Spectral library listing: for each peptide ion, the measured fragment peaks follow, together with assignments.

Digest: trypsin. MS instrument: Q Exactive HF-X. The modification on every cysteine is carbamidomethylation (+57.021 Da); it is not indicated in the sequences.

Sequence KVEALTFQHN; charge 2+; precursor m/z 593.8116
101.071; 46 [imm Q] / 101.108; 67 [a1] /
102.055; 67 [imm E] / 110.071; 503 [imm H] /
120.081; 92 [imm F] / 129.102; 999 /
130.086; 123 / 133.061; 32 [y1] /
136.075; 183 / 147.113; 158 /
156.077; 45 / 157.133; 39 /
175.119; 97 / 183.149; 141 /
200.176; 30 [a2] / 201.124; 36 [internal VE-CO] /
210.160; 54 [b2-H2O] / 211.144; 51 [b2-NH3] /
213.123; 41 / 225.098; 41 /
228.170; 62 [b2] / 229.118; 29 [internal VE] /
234.144; 28 / 240.134; 26 /
244.165; 27 / 249.098; 32 /
249.159; 73 / 252.109; 35 [y2-H2O] /
253.092; 42 [y2-NH3] / 258.144; 65 /
270.119; 353 [y2] / 276.155; 31 /
290.146; 56 / 300.155; 37 [internal VEA] /
311.208; 27 / 321.176; 58 /
339.202; 33 [b3-H2O] / 357.213; 34 [b3] /
380.167; 52 [y3-H2O] / 381.151; 77 [y3-NH3] /
388.230; 23 / 397.208; 26 /
398.178; 53 [y3] / 527.782; 25 [b9++] /
536.287; 160 / 541.334; 36 [b5] /
545.245; 60 [y4] / 585.298; 40 [prec-NH3++] /
588.348; 27 / 624.372; 24 [b6-H2O] /
629.266; 29 [y5-NH3] / 642.383; 24 [b6] /
646.293; 110 [y5] / 759.378; 77 [y6] /
789.452; 26 [b7] / 813.389; 26 [y7-NH3] /
827.403; 41 / 830.415; 82 [y7] /
917.508; 94 [b8] / 941.447; 68 [y8-H2O] /
942.428; 49 [y8-NH3] / 959.456; 172 [y8] /
1041.509; 28 / 1058.525; 97 [y9]
Estimated probability: 99%

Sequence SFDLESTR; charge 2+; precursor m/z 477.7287
102.055; 66 [imm E] / 110.071; 185 /
115.086; 133 / 116.070; 33 /
120.080; 416 [imm F] / 127.086; 36 /
129.102; 856 / 130.086; 192 /
136.075; 127 / 141.102; 49 /
143.081; 72 / 147.112; 268 /
156.076; 71 / 162.091; 80 /
171.076; 32 / 173.091; 44 /
175.118; 219 [y1] / 183.112; 45 /
183.149; 34 / 185.091; 92 /
185.164; 37 / 201.123; 97 [internal DL-CO] /
207.112; 999 [a2] / 212.102; 65 /
213.086; 95 / 216.122; 40 /
226.118; 59 / 229.117; 41 [internal DL] /
235.107; 144 [b2] / 235.118; 45 /
242.185; 46 / 244.165; 127 /
245.128; 54 / 248.160; 46 /
253.128; 93 / 258.143; 41 /
263.101; 57 [internal FD] / 290.145; 44 /
291.148; 53 / 294.180; 128 /
297.154; 34 / 312.152; 33 /
346.171; 34 [y3-NH3] / 350.133; 121 [b3] /
363.197; 126 [y3] / 405.211; 33 /
412.226; 39 / 418.227; 35 /
423.182; 86 / 434.249; 39 /
492.239; 194 [y4] / 515.228; 37 /
517.298; 54 / 605.323; 302 [y5] /
607.229; 48 / 630.373; 44 /
638.394; 37 / 639.395; 42 /
701.418; 35 / 702.338; 36 [y6-H2O] /
710.433; 39 / 720.351; 744 [y6] /
736.273; 36 / 811.477; 53
Estimated probability: 99%

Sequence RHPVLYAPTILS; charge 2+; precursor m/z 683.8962
101.071; 69 / 102.055; 65 /
110.072; 602 [imm H] / 120.081; 241 /
129.102; 999 / 130.086; 98 /
136.076; 258 [imm Y] / 147.113; 119 /
171.113; 48 / 173.129; 58 /
175.119; 170 / 181.097; 167 /
183.149; 46 / 185.092; 62 /
199.108; 85 / 199.181; 45 /
201.123; 58 [y2-H2O] / 209.140; 79 /
213.087; 61 / 219.134; 91 [y2] /
226.119; 45 / 228.171; 67 /
229.101; 50 / 235.108; 109 /
237.135; 69 / 244.166; 129 /
252.134; 61 / 294.182; 57 [internal PTI-H2O] /
312.192; 45 [internal PTI] / 324.652; 66 /
382.151; 98 / 383.722; 123 [b6++] /
400.161; 309 / 419.240; 166 [b7++] /
490.290; 44 [b4] / 499.230; 91 /
509.286; 151 [b9-H2O++] / 518.291; 51 [b9++] /
551.243; 56 / 603.373; 81 [b5] /
614.255; 70 / 631.269; 78 /
648.296; 826 / 743.300; 73 /
747.365; 236 / 766.437; 169 [b6] /
775.386; 46 / 809.479; 115 [a7] /
824.916; 46 / 837.473; 459 [b7] /
871.358; 68 / 875.461; 197 /
974.527; 63 / 975.531; 75 /
991.550; 52 / 1007.580; 55 [a9] /
1017.563; 260 [b9-H2O] / 1035.574; 186 [b9] /
1038.430; 45 / 1055.440; 47 /
1056.446; 62 / 1076.569; 52 /
1120.665; 179 [a10] / 1148.659; 150 [b10]
Estimated probability: 99%

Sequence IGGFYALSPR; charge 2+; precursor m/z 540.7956
101.071; 88 / 102.055; 112 /
110.072; 334 / 120.081; 999 [imm F] /
122.071; 71 / 129.102; 586 /
130.086; 232 / 136.076; 475 [imm Y] /
142.123; 56 / 143.118; 89 [a2] /
147.113; 280 / 152.107; 171 /
157.134; 43 [internal AL-CO] / 159.076; 45 /
169.134; 44 / 171.113; 244 [b2] /
173.129; 96 [internal LS-CO] / 175.119; 219 [y1] /
177.102; 113 / 185.128; 49 [internal AL] /
185.165; 54 / 201.124; 86 [internal LS] /
207.114; 51 [internal YA-CO] / 213.087; 55 /
215.139; 49 / 227.103; 75 /
228.134; 253 [b3] / 234.124; 48 /
235.107; 56 [internal YA] / 239.113; 49 /
240.134; 94 / 244.093; 49 /
244.165; 52 / 247.119; 125 /
249.159; 93 / 251.150; 53 /
253.227; 82 / 255.145; 144 [y2-NH3] /
258.145; 157 / 262.119; 91 [internal GGF] /
262.663; 51 / 272.172; 110 [y2] /
276.156; 54 / 342.178; 53 [y3-NH3] /
347.190; 47 / 347.211; 136 /
359.204; 158 [y3] / 376.161; 114 /
377.164; 206 / 391.169; 63 /
397.187; 44 / 421.219; 52 /
446.271; 77 / 460.277; 86 /
468.224; 47 / 472.288; 257 [y4] /
496.218; 59 / 512.233; 224 /
543.325; 549 [y5] / 545.343; 50 /
706.388; 671 [y6] / 853.456; 123 [y7] /
910.478; 344 [y8] / 967.499; 922 [y9]
Estimated probability: 99%